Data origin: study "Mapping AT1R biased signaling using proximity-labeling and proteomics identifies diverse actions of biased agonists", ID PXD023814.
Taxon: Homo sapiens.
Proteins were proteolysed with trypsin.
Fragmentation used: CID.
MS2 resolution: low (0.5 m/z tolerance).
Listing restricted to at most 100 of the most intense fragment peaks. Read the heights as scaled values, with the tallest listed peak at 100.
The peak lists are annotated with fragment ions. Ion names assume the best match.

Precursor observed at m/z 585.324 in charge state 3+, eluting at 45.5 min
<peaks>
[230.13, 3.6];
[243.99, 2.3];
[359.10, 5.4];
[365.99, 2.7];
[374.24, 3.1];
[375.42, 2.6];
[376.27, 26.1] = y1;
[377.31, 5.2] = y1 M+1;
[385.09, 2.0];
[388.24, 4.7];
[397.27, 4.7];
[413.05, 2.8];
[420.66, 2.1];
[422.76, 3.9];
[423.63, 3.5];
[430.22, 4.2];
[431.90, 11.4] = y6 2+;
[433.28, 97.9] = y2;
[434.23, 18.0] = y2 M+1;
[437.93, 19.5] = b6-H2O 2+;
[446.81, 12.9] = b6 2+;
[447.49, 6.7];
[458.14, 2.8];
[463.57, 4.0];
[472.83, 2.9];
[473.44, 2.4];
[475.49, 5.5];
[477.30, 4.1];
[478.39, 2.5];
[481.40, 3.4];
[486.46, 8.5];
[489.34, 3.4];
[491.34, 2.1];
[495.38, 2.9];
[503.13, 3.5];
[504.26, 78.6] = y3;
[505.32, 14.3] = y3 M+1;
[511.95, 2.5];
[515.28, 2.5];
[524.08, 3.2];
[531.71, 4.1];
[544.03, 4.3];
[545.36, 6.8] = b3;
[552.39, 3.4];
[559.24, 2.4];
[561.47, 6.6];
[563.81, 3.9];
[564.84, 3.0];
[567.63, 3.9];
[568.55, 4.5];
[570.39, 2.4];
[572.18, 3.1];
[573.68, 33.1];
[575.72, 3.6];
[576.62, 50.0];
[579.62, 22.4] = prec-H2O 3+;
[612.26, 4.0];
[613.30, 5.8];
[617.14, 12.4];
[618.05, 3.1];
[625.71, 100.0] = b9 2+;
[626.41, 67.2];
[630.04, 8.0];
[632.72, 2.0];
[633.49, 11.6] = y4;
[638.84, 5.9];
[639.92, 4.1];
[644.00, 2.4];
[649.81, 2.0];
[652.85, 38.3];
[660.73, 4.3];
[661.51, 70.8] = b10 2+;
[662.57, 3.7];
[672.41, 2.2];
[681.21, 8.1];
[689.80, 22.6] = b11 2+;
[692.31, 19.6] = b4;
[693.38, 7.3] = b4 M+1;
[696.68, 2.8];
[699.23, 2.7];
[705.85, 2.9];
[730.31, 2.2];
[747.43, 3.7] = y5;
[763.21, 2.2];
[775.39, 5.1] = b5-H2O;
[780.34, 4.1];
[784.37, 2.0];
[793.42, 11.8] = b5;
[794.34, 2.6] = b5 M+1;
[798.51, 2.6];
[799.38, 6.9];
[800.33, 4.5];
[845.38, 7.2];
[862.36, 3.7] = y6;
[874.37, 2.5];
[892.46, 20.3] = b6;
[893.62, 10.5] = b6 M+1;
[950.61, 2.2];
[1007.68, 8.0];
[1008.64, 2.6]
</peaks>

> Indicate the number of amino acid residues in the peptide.
Length: 12 residues.

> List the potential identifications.
(tmt)-AMLFTVDNEAGK(tmt) [firm]

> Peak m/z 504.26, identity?
The signal at m/z 504.26 corresponds to y3, namely the last 3 residues (AGK), charge 1+.

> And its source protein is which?
Alanine--tRNA ligase, cytoplasmic (AARS1, P49588), residues 887 to 898.